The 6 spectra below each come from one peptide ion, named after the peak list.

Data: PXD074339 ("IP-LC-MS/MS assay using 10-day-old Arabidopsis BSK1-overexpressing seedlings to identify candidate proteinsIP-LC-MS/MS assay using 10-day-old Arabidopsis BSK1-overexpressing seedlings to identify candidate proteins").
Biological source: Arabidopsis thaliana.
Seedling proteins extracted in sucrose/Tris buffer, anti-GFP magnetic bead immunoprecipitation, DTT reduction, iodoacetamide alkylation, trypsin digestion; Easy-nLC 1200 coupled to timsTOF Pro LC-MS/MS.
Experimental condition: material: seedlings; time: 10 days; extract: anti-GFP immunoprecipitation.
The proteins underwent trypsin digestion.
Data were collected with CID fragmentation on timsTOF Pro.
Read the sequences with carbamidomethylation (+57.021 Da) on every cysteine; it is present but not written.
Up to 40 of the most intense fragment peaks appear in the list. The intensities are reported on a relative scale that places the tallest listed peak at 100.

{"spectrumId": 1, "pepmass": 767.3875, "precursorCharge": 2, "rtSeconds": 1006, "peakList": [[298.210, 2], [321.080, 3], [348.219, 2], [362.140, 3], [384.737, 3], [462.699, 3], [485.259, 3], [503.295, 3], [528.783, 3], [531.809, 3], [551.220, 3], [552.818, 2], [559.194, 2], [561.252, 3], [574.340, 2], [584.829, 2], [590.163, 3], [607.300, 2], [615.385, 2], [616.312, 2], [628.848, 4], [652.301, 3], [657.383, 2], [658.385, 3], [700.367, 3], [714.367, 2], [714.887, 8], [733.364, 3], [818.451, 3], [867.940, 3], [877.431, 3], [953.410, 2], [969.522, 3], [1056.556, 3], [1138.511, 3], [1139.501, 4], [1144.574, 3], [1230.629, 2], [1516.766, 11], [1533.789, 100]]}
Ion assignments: [(657.383, "y5"), (969.522, "y8"), (485.259, "y8²⁺"), (1056.556, "y9"), (528.783, "y9²⁺"), (652.301, "b7"), (1230.629, "b12"), (607.300, "b12-NH3²⁺"), (1533.789, "parent")]
Peptide: FGVSSSSPQPQKER
Match confidence: good, 90%
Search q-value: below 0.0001

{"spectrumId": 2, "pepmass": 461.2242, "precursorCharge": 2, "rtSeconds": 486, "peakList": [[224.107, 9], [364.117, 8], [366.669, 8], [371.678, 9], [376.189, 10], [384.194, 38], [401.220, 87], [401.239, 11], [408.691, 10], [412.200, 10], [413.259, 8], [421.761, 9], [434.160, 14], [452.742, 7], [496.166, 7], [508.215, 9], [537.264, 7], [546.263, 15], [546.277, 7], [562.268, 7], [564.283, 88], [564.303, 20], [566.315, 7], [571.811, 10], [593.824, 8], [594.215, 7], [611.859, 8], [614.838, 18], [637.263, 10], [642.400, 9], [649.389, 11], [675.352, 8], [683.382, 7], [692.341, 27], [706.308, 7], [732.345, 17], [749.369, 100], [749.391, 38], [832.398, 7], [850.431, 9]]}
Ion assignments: [(401.220, "y3"), (564.283, "y4"), (692.341, "y5"), (749.369, "y6"), (384.194, "y3-NH3"), (546.263, "y4-H2O"), (732.345, "y6-NH3"), (366.669, "y6-NH3²⁺"), (832.398, "y7-H2O")]
Peptide: ATGQYPER
Match confidence: firm, 99%
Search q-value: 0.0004

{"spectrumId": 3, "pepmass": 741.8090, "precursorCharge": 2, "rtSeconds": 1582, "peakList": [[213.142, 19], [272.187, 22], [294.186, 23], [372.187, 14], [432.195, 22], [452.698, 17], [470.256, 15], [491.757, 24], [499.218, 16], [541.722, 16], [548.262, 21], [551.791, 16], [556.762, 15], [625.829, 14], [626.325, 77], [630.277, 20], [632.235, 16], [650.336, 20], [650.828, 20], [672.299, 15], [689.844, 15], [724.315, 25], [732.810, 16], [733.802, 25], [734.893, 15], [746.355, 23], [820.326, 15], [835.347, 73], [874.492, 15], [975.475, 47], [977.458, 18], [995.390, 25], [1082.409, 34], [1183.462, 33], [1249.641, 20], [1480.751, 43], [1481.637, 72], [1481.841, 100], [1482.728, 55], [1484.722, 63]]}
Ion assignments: [(548.262, "y4"), (835.347, "y7"), (995.390, "y8"), (1082.409, "y9"), (1183.462, "y10"), (820.326, "b7"), (630.277, "b5-H2O"), (732.810, "parent-H2O²⁺")]
Peptide: WLTSCGDDNCVR
Match confidence: good, 90%
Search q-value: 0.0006

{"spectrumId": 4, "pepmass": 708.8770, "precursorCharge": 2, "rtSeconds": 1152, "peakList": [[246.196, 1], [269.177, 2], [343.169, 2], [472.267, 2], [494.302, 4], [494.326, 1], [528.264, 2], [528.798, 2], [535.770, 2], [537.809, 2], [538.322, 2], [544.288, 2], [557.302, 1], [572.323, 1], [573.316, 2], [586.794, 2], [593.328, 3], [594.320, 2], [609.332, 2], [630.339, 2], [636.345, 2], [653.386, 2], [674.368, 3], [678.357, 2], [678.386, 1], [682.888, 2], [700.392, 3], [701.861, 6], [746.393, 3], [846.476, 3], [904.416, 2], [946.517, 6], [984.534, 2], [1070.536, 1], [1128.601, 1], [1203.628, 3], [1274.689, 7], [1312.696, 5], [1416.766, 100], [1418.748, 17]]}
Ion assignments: [(494.302, "y4"), (609.332, "y5"), (746.393, "y6"), (946.517, "y8"), (537.809, "y9²⁺"), (1274.689, "y11"), (343.169, "b4"), (1070.536, "b10"), (535.770, "b10²⁺"), (528.798, "y9-H2O²⁺"), (593.328, "y10-H2O²⁺"), (1416.766, "parent")]
Peptide: AAAEKTVHDFTVK
Match confidence: firm, 99%
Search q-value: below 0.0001

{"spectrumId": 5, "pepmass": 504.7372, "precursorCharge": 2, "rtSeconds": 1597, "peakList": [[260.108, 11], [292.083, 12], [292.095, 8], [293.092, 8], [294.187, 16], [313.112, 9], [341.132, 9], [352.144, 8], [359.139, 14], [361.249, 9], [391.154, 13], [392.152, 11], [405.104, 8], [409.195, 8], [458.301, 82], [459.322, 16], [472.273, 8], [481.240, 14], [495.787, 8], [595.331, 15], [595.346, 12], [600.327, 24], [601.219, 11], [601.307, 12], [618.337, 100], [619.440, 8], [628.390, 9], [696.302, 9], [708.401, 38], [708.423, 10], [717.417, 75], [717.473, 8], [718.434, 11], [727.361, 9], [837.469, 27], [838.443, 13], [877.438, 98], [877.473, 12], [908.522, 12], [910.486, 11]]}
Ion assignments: [(361.249, "y3"), (458.301, "y4"), (618.337, "y5"), (877.438, "y7"), (292.083, "b2"), (391.154, "b3"), (600.327, "y5-H2O"), (601.307, "y5-NH3"), (260.108, "int. CV")]
Peptide: MCVCPTLK
Match confidence: firm, 99%
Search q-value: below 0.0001 | Protein match: 2S seed storage protein 5 (SESA5, Q9FH31) | Location: 112-119

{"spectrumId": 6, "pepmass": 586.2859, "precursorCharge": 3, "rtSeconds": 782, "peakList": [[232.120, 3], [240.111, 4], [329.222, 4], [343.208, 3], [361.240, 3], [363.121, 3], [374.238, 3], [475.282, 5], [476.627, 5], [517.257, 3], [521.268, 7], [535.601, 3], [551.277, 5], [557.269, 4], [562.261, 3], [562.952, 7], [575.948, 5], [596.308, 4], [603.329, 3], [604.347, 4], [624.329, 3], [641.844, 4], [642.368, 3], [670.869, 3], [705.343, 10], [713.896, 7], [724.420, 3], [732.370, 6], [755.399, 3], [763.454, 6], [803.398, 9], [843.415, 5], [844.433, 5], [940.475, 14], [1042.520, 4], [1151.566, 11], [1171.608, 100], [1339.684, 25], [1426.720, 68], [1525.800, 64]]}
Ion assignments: [(603.329, "y5"), (732.370, "y6"), (803.398, "y7"), (940.475, "y8"), (521.268, "y9²⁺"), (641.844, "y11²⁺"), (1339.684, "y12"), (1426.720, "y13"), (1525.800, "y14"), (843.415, "y15²⁺"), (343.208, "y3-NH3"), (1151.566, "y10-H2O"), (705.343, "y13-NH3²⁺")]
Peptide: ACVSGLQTHAEENKGR
Match confidence: firm, 99%
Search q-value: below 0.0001